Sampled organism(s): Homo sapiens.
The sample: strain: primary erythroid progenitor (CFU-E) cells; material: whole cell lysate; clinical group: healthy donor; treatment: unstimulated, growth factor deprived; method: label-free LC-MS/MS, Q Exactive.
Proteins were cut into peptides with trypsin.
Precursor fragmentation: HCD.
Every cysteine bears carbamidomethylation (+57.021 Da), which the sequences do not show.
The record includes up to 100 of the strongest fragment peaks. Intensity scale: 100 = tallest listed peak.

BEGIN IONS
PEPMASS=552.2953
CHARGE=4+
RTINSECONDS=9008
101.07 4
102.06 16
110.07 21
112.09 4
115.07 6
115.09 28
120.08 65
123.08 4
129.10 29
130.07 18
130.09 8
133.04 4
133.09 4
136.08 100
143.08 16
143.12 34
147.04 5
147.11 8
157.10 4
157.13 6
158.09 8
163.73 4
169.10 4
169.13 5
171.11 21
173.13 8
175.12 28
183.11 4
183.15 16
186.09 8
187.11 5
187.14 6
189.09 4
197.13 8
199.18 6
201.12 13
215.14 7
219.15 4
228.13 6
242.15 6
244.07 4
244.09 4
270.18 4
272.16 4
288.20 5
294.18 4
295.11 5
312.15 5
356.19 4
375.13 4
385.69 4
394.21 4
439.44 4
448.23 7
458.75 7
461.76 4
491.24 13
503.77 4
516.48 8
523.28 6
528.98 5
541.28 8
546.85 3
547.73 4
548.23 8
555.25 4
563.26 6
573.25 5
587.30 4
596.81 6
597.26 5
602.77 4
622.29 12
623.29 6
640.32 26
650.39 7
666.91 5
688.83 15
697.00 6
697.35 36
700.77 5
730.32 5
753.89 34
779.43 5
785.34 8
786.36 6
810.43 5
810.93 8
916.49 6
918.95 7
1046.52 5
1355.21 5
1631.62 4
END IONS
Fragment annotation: y1 +R (175.12), y5 (650.39), y6 +E (779.43), y7 +H (916.49), y7 2+ (458.75), y8 2+ +E (523.28), y9 2+ +F (596.81), y10 2+ +S (640.32), y11 2+ +N (697.35), y12 2+ +L (753.89), y13 2+ +I (810.43), b2 +VG (157.10), b3 +L (270.18), b6 +TSE (587.30), y1-NH3 (158.09), y11-NH3 2+ (688.83), a2 (129.10), GLT internal (272.16), imm(E) (102.06), imm(H) (110.07), imm(R-NH3) (112.09), imm(F) (120.08), y13 2+ isotope (810.93)
Plausible peptides:
1. VGLTSEILNSFEHEFLSKR | high, 99%
Modifications: none; Calculated mass: 2205.1430 Da; Precursor mass error: +4.1 ppm; Explained intensity: 37%; Bonds covered: 12 of 18; Source protein: DNA polymerase alpha subunit B (POLA2, Q14181); Protein positions: 55-73; Protein's organism: Homo sapiens; Precursor neutral mass: 2205.152 Da